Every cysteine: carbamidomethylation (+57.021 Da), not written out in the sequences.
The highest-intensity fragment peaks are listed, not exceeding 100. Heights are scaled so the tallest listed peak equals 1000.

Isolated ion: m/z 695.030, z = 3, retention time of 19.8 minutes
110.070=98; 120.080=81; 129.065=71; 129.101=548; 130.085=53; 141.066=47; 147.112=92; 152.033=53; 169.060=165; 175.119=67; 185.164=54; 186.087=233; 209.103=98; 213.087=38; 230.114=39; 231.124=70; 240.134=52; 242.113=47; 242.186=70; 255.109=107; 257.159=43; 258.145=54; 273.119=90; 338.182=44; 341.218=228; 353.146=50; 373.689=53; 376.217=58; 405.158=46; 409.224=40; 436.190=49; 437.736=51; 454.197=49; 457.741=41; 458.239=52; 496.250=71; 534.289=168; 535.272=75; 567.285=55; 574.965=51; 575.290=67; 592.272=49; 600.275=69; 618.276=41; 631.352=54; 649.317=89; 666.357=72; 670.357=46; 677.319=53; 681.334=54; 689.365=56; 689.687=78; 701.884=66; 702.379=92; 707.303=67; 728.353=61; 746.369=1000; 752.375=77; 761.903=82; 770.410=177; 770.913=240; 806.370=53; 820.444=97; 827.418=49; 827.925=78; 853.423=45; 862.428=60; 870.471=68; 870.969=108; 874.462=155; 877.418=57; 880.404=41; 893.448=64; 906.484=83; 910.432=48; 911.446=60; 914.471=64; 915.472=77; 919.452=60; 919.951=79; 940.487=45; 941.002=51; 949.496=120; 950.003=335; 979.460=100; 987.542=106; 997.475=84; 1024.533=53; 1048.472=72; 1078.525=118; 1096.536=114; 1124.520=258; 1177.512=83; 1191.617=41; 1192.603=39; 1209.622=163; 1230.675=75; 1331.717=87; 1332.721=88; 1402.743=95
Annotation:
746.369 y(7)
129.101 y(1)-H2O
770.913 y(15)++ M+1
186.087 b(2)
770.410 y(15)++
534.289 y(5)
169.060 b(2)-NH3
1209.622 b(13)
874.462 y(8)
949.496 y(19)++
1078.525 b(12)-H2O
1096.536 b(12)
870.969 y(17)++ M+1
255.109 b(3)-H2O
987.542 y(9)
979.460 b(11)-H2O
209.103 internal-HA
110.070 Imm-H
1402.743 y(14)
147.112 y(1)
702.379 y(14)++ M+1
273.119 b(3)
649.317 y(6)
1332.721 y(13) M+1
1331.717 y(13)
997.475 b(11)
761.903 y(15)-NH3++
752.375 b(8)
1230.675 y(12)
666.357 y(13)++
242.186 internal-LK
870.471 y(17)++
701.884 y(14)++
728.353 y(7)-H2O
376.217 y(3)
689.365 precursor-NH3+++
681.334 b(7)
258.145 y(2)-NH3
130.085 y(1)-NH3
373.689 y(7)++
941.002 y(19)-NH3++
437.736 y(8)++
910.432 b(10)
853.423 b(9)
940.487 y(19)-H2O++
338.182 internal-TVH
257.159 y(2)-H2O
1191.617 b(13)-H2O
230.114 internal-TQ
1192.603 b(13)-NH3
213.087 internal-PD
Assignment: GQSATVHATGSVLKPDGTTQK (99%)
Modifications: none; Molecular formula: C87H147N27O32; Monoisotopic mass: 2082.0705 Da; Intensity explained: 62%; Bonds covered: 16 of 20; Protein match: peptidylprolyl isomerase (TGME49_228360, S8GFX3); Taxon: Toxoplasma gondii; Measured neutral mass: 2082.068 Da; Order not fixed by the main ion series: G1-Q2, T5-V6, G17-T18, T19-Q20

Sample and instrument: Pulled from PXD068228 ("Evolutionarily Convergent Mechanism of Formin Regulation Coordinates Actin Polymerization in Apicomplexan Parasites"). Sample: Toxoplasma gondii ME49. Bead-bound proteins boiled in reducing buffer, partly separated on 12% Bis-Tris gel, Coomassie-stained, excised, reduced, alkylated, trypsin-digested in gel; 2 h C18 nanoLC on Orbitrap Eclipse, data-dependent HCD MS2. Recorded for this sample: strain: ME49; extract: in-gel tryptic digest. The digestion used trypsin. The mass spectrometer used for acquisition was Orbitrap Eclipse.